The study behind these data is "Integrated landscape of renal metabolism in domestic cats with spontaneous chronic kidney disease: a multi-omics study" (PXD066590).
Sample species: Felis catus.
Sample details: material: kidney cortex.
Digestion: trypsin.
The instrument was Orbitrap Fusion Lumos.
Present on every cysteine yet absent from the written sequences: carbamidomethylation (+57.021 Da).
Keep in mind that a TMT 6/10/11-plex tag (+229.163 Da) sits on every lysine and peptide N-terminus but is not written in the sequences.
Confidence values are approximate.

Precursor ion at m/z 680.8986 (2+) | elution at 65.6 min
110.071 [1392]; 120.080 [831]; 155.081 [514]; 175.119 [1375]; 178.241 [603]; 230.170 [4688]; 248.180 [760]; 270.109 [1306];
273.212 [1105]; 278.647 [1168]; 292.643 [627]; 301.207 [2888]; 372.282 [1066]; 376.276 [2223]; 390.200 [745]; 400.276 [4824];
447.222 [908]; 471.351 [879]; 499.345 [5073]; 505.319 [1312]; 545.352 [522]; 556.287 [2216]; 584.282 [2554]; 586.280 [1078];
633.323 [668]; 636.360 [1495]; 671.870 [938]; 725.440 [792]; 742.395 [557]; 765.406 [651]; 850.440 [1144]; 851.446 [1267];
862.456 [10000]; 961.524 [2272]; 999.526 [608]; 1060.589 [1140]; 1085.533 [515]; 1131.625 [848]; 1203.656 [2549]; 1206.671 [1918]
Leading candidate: AVVPEMEK
Estimated confidence: very strong
Theoretical neutral mass: 1359.7838 Da
Explained intensity: 59%
Bonds covered: 7 of 7
From protein: Dehydrogenase/reductase SDR family member 4 (LOC101098145, A0ABI7ZW35)
Position in protein: 152-159
Observed mass: 1359.783 Da
Residues whose order the peaks leave open: none
Annotated peaks: 230.17 = whole tag, 273.21 = a1, 301.21 = b1, 372.28 = a2, 376.28 = y1, 400.28 = b2, 471.35 = a3, 499.35 = b3, 505.32 = y2, 636.36 = y3, 725.44 = b5, 765.41 = y4, 862.46 = y5, 961.52 = y6, 1060.59 = y7